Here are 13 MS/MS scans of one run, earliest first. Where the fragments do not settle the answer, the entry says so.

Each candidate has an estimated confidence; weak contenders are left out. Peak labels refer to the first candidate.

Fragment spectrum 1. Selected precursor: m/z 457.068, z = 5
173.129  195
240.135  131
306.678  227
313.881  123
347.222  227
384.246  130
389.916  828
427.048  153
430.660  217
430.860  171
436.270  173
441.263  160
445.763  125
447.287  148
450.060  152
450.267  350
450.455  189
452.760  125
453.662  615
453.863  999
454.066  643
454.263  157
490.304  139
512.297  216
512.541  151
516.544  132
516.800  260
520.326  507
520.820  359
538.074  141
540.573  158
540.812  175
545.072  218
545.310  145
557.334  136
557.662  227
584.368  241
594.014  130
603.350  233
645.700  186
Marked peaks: y(3) (347.222); y(5)^2 (306.678); b(8)^2 (520.326); b(9)^2 (584.368); b(9)^3 (389.916); b(12)^3 (490.304); b(14)^3 (557.334); b(16)^3 (645.700); precursor-17^5 (453.662); precursor-17^5 13C (453.863); precursor-17^5 13C2 (454.066); precursor-17^5 13C3 (454.263)
Best match: VERREKIKKSLTSNHQKIS (high)

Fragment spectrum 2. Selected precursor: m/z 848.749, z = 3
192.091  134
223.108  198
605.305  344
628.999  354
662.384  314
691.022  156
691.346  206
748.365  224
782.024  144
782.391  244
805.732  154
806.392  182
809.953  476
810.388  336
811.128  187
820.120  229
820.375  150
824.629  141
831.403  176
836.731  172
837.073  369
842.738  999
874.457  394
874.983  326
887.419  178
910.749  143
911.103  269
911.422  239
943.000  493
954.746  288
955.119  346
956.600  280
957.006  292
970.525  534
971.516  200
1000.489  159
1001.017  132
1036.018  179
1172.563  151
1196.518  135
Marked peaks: y(12)^2 (662.384); y(15)^2 (809.953); y(16)^2 (874.457); y(17)^2 (943.000); y(18)^2 (1000.489); y(19)^2 (1036.018); y(22)^2 (1172.563); y(23)^3 (805.732); precursor-18^3 (842.738)
Best match: EAGSEADHEGTHSTKRGHAKSRPV (high)

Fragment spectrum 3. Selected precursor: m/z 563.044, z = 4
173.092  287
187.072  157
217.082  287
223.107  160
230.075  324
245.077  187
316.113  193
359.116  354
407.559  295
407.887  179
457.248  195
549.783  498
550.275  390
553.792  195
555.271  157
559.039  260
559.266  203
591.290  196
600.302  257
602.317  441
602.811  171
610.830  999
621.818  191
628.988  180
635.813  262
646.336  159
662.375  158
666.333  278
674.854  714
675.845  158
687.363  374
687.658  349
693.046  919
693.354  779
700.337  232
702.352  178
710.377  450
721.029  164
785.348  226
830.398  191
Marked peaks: y(4) (457.248); y(11)^2 (610.830); y(11)^3 (407.559); y(12)^2 (646.336); y(13)^2 (674.854); y(14)^2 (710.377); b(2) (173.092); b(8) (702.352); b(9) (830.398); y(6)-17 (666.333); y(10)-17^2 (553.792); y(11)-17^2 (602.317); b(13)-17^2 (555.271)
Best match: ATASRGASQAGAPQGRVPEARPN (high)

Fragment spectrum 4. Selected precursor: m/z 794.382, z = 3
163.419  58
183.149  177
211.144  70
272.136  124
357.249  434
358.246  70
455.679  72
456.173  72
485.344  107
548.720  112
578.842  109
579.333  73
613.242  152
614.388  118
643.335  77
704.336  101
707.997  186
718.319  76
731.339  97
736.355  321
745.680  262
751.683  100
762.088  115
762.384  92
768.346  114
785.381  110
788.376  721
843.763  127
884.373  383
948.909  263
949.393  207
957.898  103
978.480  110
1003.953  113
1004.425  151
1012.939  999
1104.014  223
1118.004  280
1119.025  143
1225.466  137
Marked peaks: y(3) (357.249); y(4) (485.344); y(5) (614.388); y(10)^2 (578.842); b(2) (272.136); b(7)^2 (455.679); b(9)^2 (548.720); b(10) (1225.466); b(10)^2 (613.242); b(15)^2 (884.373); b(16)^2 (948.909); b(17)^2 (1012.939); b(19)^2 (1118.004); y(17)-17^2 (978.480); y(19)-18^2 (1104.014); b(8)-18 (949.393); b(17)-18^2 (1003.953); b(17)-17^2 (1004.425); precursor-18^3 (788.376); int. PI-28 (183.149); int. PI (211.144)
Best match: RDHNEEEGEETGLRDEKPIK (high)

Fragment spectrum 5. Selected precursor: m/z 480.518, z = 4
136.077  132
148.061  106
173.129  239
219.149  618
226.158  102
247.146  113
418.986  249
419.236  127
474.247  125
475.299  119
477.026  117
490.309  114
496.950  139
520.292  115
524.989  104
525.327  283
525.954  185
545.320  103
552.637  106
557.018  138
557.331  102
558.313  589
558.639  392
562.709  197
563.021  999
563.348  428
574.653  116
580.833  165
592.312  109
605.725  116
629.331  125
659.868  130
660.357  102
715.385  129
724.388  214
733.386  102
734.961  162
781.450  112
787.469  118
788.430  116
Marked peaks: y(10)^2 (580.833); y(12)^2 (659.868); y(13)^2 (724.388); y(14)^2 (788.430); y(14)^3 (525.954); y(15)^3 (558.313); y(15)^4 (418.986); b(2) (247.146); y(13)-18^2 (715.385); a(2) (219.149); y(15)^4 13C (419.236)
Best match: FVPKETGEHLVHVKKNG (high)

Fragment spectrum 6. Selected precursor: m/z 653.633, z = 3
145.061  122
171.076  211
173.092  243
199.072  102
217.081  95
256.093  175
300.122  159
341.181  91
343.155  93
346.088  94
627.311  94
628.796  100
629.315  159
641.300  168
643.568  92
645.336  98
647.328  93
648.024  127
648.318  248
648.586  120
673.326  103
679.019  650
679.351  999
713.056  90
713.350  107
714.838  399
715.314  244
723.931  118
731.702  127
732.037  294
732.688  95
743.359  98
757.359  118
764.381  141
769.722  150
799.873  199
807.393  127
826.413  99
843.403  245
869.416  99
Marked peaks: y(2) (173.092); y(12)^2 (641.300); y(13)^2 (714.838); y(15)^2 (799.873); y(16)^2 (843.403); b(2) (145.061); b(3)-18 (256.093)
Best match: GSESGIFTNTKESSSHHPG (high)

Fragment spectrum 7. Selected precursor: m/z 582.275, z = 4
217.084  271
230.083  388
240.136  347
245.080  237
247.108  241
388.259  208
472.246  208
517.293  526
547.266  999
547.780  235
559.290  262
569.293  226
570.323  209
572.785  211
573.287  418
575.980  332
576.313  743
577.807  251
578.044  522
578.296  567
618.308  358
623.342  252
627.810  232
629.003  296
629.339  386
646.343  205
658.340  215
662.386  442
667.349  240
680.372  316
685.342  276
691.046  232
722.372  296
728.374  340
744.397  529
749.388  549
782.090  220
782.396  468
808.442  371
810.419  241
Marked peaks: y(3) (388.259); y(4) (517.293); y(5) (646.343); b(9)^2 (547.266); b(11)^2 (618.308)
Best match: RTKEYVSNDAAQSDDEEKLQ (high)

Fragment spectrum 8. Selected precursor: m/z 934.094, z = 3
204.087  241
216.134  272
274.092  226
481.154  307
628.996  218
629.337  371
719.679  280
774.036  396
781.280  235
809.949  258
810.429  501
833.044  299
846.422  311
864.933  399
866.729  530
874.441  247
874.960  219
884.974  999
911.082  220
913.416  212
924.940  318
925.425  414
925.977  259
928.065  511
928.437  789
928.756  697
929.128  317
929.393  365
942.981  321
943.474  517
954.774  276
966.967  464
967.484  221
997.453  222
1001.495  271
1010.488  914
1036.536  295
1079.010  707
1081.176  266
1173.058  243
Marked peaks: y(17)^2 (966.967); y(18)^2 (1010.488); y(19)^2 (1079.010); y(22)^3 (866.729); b(4) (481.154); b(6) (781.280); b(15)^2 (913.416); y(18)-18^2 (1001.495); precursor-18^3 (928.065)
Best match: SDYDYHSSSEKLKERPSSREDTPS (low)

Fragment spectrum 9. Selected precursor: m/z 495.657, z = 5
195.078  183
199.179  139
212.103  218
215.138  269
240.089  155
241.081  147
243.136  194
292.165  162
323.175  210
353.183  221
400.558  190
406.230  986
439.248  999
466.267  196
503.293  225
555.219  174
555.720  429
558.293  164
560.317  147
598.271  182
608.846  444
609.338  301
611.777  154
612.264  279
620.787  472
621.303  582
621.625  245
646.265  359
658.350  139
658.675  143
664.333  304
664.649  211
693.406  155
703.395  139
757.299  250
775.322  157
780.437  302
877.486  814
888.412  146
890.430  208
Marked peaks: y(6) (693.406); y(7) (780.437); y(8) (877.486); y(8)^2 (439.248); y(9)^2 (503.293); y(10)^2 (560.317); y(11)^2 (608.846); y(11)^3 (406.230); y(18)^3 (664.333); b(2)-17 (241.081); b(3)-18 (353.183); b(4)-18 (466.267); b(11)-18^2 (620.787); int. PN (212.103); int. EI-28 (215.138); int. EI (243.136)
Best match: QEILESEEKGDPNKPSGFRSVK (high)

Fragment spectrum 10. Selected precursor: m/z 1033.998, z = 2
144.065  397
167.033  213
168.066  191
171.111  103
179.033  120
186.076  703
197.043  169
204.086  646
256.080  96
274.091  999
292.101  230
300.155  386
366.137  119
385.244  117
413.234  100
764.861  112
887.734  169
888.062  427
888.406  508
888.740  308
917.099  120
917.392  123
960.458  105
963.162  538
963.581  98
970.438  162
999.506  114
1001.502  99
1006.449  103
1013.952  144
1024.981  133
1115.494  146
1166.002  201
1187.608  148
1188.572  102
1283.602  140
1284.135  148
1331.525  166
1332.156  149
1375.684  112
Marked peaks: b(16)^2 (960.458); precursor-18^2 (1024.981)
Best match: GETESEEFEKLKQKQQE (low)

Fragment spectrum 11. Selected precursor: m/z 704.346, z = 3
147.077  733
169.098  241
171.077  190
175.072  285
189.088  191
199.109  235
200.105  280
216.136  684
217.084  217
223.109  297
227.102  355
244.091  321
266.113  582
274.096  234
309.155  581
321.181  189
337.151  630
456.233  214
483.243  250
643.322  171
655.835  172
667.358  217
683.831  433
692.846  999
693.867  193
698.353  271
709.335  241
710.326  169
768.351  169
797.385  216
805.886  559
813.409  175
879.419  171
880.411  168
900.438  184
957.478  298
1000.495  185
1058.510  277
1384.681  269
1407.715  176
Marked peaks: y(6) (643.322); y(8) (813.409); y(9) (900.438); y(10) (957.478); y(11) (1058.510); y(15) (1384.681); y(15)^2 (692.846); y(17)^2 (805.886); y(18)^2 (879.419); y(3)-17 (274.096); y(15)-18^2 (683.831); y(17)-17^2 (797.385); b(3)-17 (266.113); b(4)-17 (337.151); b(5)-18 (483.243); b(7)-18 (709.335); b(7)-17 (710.326); precursor-18^3 (698.353); int. PE (227.102)
Best match: QGPAFPEPGTATGSGIKSHNSA (high)

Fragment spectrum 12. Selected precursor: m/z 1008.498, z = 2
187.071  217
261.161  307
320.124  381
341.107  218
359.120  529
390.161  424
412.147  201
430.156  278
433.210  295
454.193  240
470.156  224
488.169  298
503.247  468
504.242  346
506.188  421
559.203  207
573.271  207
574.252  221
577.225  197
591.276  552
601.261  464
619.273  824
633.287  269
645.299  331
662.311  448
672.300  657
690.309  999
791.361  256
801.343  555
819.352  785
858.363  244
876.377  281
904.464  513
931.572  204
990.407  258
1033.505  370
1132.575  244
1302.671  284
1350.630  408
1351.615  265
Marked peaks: y(8) (904.464); y(9) (1033.505); y(10) (1132.575); y(12) (1302.671); y(2)-17 (187.071)
Best match: NSQAGQQGLVEPTQFARAN (low)

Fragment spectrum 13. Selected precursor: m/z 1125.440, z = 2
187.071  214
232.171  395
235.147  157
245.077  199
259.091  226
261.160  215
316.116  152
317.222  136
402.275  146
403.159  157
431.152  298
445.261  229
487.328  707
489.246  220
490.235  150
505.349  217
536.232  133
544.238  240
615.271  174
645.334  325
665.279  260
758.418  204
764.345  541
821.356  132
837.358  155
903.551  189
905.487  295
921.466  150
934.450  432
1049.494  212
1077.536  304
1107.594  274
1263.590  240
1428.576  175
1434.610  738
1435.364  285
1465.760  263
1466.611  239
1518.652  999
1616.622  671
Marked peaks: b(4) (536.232); b(5) (665.279); b(6) (764.345); b(7) (821.356); b(8) (934.450); b(9) (1049.494); y(2)-18 (259.091); y(3)-18 (316.116)
Best match: KDYEEVGIDSYEDEDEGEE (high)

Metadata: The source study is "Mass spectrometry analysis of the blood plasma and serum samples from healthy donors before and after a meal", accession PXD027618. Organism: Homo sapiens. The peptides were analyzed without enzymatic digestion. Instrument: Q Exactive HF.